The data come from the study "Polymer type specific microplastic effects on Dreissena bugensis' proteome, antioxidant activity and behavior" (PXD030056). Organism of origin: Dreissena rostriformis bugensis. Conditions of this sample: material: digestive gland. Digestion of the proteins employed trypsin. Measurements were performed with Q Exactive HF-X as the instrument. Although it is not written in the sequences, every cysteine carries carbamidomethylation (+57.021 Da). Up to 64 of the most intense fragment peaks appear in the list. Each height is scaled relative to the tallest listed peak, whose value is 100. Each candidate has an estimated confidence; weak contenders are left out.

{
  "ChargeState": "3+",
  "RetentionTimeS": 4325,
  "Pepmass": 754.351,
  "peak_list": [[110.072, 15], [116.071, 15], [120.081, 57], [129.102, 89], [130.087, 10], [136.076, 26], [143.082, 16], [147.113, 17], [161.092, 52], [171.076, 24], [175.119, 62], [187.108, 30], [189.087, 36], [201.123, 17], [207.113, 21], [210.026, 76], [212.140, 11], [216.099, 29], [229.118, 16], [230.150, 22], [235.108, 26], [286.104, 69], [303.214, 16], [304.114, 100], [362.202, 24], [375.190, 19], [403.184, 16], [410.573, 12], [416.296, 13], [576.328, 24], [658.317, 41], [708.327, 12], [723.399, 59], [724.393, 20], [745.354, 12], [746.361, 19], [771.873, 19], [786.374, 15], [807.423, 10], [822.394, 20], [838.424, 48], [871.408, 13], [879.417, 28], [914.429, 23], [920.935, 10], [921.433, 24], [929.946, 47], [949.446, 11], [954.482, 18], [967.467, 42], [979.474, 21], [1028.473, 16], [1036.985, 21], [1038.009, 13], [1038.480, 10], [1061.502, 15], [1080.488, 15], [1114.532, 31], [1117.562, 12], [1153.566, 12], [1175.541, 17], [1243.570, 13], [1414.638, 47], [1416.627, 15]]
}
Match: TSDVTNTKGNEFEDFCLKR (confident, 99%)
Modifications: only the fixed ones | Chemical formula: C95H149N27O35S | Share of listed intensity explained: 60% | Cleavages seen: 16 of 18 | Protein: RNA helicase (DPMN_150876, A0A9D4J6E5) | Protein positions: 43-61 | Order not shown by the fragments: T1-S2, G9-N10
Annotation:
| m/z | ion |
|---|---|
| 120.081 | immonium F |
| 161.092 | a2 |
| 171.076 | b2-H2O |
| 175.119 | y1 |
| 189.087 | b2 |
| 201.123 | int. VT |
| 212.140 | int. TK-H2O |
| 216.099 | int. TN |
| 230.150 | int. TK |
| 286.104 | b3-H2O |
| 303.214 | y2 |
| 304.114 | b3 |
| 362.202 | y5 2+ |
| 403.184 | b4 |
| 416.296 | y3 |
| 576.328 | y4 |
| 723.399 | y5 |
| 771.873 | y12 2+ |
| 822.394 | y13 2+ |
| 838.424 | y6 |
| 879.417 | y14 2+ |
| 920.935 | y15-H2O 2+ |
| 921.433 | y15-NH3 2+ |
| 929.946 | y15 2+ |
| 949.446 | y7-H2O |
| 967.467 | y7 |
| 979.474 | y16 2+ |
| 1028.473 | y17-NH3 2+ |
| 1036.985 | y17 2+ |
| 1114.532 | y8 |
| 1243.570 | y9 |
| 1414.638 | y11 |